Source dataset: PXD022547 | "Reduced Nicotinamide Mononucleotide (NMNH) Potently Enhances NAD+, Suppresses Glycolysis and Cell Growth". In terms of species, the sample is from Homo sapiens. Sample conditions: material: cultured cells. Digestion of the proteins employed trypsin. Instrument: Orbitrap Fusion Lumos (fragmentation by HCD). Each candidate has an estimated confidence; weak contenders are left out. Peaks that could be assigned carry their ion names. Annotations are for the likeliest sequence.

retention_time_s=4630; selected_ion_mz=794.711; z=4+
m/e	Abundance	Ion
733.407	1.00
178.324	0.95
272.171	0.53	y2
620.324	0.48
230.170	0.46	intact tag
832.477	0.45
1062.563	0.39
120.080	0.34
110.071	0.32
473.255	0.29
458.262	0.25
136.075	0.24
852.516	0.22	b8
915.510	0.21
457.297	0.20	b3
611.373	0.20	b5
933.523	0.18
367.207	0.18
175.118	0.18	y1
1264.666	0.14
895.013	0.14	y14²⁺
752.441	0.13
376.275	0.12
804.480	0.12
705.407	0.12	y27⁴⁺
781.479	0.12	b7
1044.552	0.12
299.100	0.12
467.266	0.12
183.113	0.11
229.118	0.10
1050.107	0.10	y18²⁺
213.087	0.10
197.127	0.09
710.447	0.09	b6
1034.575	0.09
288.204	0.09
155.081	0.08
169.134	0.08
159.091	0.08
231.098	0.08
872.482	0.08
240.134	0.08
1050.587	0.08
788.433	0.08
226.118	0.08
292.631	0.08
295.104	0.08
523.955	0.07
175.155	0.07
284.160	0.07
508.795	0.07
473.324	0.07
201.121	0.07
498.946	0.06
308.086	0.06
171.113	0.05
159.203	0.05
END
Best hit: [+229.1629]-AGVPGVAAPGAPAAAPPAK[+229.1629]EIPEVLVDPR - good
Modified residues: a TMT 6/10/11-plex tag on the N-terminus and a TMT 6/10/11-plex tag on K19
Monoisotopic mass: 3174.8171 Da
Bonds covered: 10 of 28
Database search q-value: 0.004
Observed mass: 3174.815 Da
Residues the ladder does not order: A1-G2, P4-G5, P9-A11, P12-A15, P16-D27